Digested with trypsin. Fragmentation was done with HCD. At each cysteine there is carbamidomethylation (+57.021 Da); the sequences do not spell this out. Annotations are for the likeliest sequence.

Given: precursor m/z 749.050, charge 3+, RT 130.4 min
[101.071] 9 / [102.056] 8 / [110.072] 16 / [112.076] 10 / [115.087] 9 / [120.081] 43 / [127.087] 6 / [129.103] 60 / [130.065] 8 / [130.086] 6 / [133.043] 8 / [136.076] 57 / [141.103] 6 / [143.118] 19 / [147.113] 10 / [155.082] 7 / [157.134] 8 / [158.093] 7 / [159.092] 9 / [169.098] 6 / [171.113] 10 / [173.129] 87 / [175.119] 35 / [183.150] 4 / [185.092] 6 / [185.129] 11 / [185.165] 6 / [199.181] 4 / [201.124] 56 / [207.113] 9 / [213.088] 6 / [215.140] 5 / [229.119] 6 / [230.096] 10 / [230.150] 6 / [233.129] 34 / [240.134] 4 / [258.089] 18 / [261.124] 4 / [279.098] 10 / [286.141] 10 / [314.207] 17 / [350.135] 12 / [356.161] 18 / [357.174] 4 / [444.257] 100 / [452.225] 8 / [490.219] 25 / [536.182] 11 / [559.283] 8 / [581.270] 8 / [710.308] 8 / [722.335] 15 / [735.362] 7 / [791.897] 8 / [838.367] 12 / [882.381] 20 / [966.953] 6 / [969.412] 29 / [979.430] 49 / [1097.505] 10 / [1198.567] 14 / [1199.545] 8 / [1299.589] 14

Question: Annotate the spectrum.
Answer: 175.119 y1 +R, 452.225 y3 +YN, 581.270 y4 +E, 710.308 y5 +E, 838.367 y6 +Q, 969.412 y7 +M, 1097.505 y8 +K, 1198.567 y9 +T, 1299.589 y10 +T, 735.362 y12(2+) +GL, 791.897 y13(2+) +L, 201.124 b2 +SL, 314.207 b3 +L, 158.093 y1-17, 173.129 a2, 286.141 int DLG, 350.135 int AYD, 101.071 imm Q, 102.056 imm E, 136.076 imm Y

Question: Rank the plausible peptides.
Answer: SLLAYDLGLTTKMQEEYNR
Confidence: probable, 90%

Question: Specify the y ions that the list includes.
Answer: y1, y3, y4, y5, y6, y7, y8, y9, y10, y12 and y13.

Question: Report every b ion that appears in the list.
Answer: b2 and b3.

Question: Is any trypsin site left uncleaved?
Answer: 1, C-terminal to K12.

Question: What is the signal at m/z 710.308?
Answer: The annotation at m/z 710.308 is y5, which stands for the last 5 residues (EEYNR), charge 1+.